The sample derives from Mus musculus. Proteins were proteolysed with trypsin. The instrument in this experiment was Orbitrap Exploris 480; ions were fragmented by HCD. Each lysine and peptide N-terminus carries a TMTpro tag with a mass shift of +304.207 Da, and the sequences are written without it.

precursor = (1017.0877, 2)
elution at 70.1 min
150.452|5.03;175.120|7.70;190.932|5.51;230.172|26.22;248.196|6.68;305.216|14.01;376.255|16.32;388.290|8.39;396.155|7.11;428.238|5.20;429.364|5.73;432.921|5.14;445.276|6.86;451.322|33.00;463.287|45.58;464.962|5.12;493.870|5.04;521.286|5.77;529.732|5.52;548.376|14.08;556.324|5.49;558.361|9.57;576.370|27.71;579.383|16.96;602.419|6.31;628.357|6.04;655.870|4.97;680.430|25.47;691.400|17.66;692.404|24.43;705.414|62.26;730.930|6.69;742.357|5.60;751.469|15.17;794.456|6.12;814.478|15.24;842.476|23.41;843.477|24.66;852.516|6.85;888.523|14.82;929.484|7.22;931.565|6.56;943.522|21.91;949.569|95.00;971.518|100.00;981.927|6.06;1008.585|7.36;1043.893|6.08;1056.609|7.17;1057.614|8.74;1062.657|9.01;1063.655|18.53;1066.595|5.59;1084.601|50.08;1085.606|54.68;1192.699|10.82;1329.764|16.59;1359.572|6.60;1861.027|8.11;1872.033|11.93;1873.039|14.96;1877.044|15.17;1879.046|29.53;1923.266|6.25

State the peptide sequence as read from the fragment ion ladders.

The precursor has m/z 1017.0877 and charge 2+, which gives a neutral mass of 2032.161 Da.

y-ion ladder, read starting at the C-terminus, from H2O plus a proton (19.018):
y1 451.322: +432.304 = K(+304.21)
y2 579.383: +128.061 = Q
y3 680.430: +101.047 = T
y4 751.469: +71.039 = A
y5 852.516: +101.047 = T
y6 949.569: +97.053 = P
y7 1062.657: +113.088 = L/I
Difference between MH+ and the last y ion: 970.51 = residues not identified by this step

b ladder as read from the N-terminus, with a proton (1.007) as the base:
b1 376.255: +375.248 = A with the terminal +304.21
b2 463.287: +87.032 = S
b3 576.370: +113.083 = L/I
b4 705.414: +129.044 = E
b5 842.476: +137.062 = H
b6 971.518: +129.042 = E
b7 1084.601: +113.083 = L/I

The peptide that matches is ASIEHEIPTATQK, with a calculated mass of 2032.145 Da. The mass differences alone cannot distinguish L from I.

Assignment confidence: 0.99
Matched peaks:
  305.22 whole tag
  376.26 b1
  396.16 internal EHE
  445.28 b2-H2O
  451.32 y1
  463.29 b2
  548.38 a3
  558.36 b3-H2O
  576.37 b3
  579.38 y2
  655.87 y9-H2O²⁺
  680.43 y3
  705.41 b4
  751.47 y4
  814.48 a5
  842.48 b5
  843.48 b5 isotope
  852.52 y5
  931.57 y6-H2O
  943.52 a6
  949.57 y6
  971.52 b6
  1056.61 a7
  1057.61 a7 isotope
  1062.66 y7
  1066.60 b7-H2O
  1084.60 b7
  1085.61 b7 isotope